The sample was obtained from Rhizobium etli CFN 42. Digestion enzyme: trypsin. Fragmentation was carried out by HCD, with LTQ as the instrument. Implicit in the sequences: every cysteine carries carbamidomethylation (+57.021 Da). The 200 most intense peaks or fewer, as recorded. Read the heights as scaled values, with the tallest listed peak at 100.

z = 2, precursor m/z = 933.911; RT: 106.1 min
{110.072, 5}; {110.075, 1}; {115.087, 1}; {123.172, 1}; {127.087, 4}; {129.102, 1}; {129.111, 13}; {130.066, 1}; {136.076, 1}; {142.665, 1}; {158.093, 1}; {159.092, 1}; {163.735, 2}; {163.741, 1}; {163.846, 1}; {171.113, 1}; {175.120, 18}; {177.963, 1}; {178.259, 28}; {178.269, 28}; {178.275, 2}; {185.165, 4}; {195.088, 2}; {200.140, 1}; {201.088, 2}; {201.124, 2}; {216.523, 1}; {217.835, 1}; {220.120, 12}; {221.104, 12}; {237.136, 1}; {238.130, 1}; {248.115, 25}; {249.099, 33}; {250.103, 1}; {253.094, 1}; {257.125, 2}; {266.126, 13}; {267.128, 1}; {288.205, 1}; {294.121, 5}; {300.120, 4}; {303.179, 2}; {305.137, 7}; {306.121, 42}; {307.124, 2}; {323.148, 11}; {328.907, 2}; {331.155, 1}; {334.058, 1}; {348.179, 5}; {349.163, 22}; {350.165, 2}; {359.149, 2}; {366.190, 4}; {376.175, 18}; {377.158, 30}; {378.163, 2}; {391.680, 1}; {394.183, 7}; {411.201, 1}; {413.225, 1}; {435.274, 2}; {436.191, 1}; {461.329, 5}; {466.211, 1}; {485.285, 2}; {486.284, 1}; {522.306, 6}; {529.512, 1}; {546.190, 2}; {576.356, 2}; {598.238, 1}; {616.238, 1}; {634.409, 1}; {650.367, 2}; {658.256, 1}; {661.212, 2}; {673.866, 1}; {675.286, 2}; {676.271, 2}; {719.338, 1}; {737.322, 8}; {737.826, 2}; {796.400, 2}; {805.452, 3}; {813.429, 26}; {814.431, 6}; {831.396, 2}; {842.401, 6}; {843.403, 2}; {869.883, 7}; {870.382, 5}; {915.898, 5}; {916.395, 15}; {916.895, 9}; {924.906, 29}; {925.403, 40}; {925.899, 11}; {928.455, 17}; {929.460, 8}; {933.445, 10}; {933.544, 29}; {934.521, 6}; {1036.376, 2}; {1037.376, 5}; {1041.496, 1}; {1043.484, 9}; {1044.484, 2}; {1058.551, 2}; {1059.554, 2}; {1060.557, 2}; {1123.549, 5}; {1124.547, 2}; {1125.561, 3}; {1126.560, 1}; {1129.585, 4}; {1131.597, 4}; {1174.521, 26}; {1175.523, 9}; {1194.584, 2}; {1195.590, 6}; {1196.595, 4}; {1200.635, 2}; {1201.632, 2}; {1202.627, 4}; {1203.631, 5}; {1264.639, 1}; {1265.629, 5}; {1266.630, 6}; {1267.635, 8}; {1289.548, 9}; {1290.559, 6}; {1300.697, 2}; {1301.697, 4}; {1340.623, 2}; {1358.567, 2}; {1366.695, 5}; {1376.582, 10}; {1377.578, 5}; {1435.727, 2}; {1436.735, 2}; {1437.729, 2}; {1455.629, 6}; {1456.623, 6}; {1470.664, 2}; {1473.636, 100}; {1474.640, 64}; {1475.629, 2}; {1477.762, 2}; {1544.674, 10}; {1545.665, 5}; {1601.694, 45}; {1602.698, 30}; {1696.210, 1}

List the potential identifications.
QHGAPSDMDDYQSFLR [99%]

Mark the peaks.
m/z 1473.636: y12
m/z 1474.640: y12 13C
m/z 1601.694: y14
m/z 306.121: b3-NH3
m/z 925.403: precursor-NH3^2
m/z 249.099: b2-NH3
m/z 1602.698: y14 13C
m/z 377.158: b4-NH3
m/z 924.906: precursor-H2O^2
m/z 1174.521: y9
m/z 813.429: y6
m/z 248.115: b2-H2O
m/z 376.175: b4-H2O
m/z 175.120: y1
m/z 928.455: y7
m/z 266.126: b2
m/z 925.899: precursor-NH3^2 13C
m/z 323.148: b3
m/z 1376.582: y11
m/z 1544.674: y13
m/z 1175.523: y9 13C
m/z 1043.484: y8
m/z 1289.548: y10
m/z 737.322: y12^2
m/z 929.460: y7 13C
m/z 305.137: b3-H2O
m/z 869.883: y15^2
m/z 394.183: b4
m/z 814.431: y6 13C
m/z 1456.623: y12-NH3
m/z 1290.559: y10 13C
m/z 522.306: y4
m/z 1455.629: y12-H2O
m/z 1377.578: y11 13C
m/z 1545.665: y13 13C
m/z 110.072: imm(H)
m/z 870.382: y15^2 13C
m/z 1037.376: b10-NH3
m/z 300.120: int PSD
m/z 366.190: a4
m/z 307.124: b3-NH3 13C
m/z 435.274: y3
m/z 676.271: b7-NH3
m/z 737.826: y12^2 13C
m/z 1044.484: y8 13C
m/z 546.190: int PSDMD
m/z 1036.376: b10-H2O
m/z 675.286: b7-H2O
m/z 378.163: b4-NH3 13C
m/z 661.212: int PSDMDD
m/z 650.367: y5
m/z 195.088: int HG
m/z 1358.567: y11-H2O
m/z 796.400: y6-NH3
m/z 267.128: b2 13C
m/z 238.130: a2
m/z 288.205: y2
m/z 250.103: b2-NH3 13C
m/z 158.093: y1-NH3
m/z 136.076: imm(Y)

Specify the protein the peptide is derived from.
Malate synthase G (glcB, Q2KE51), residues 69 to 84.

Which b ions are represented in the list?
b2, b3 and b4.

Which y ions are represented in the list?
y1, y2, y3, y4, y5, y6, y7, y8, y9, y10, y11, y12, y13, y14 and y15.

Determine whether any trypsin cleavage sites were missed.
Zero.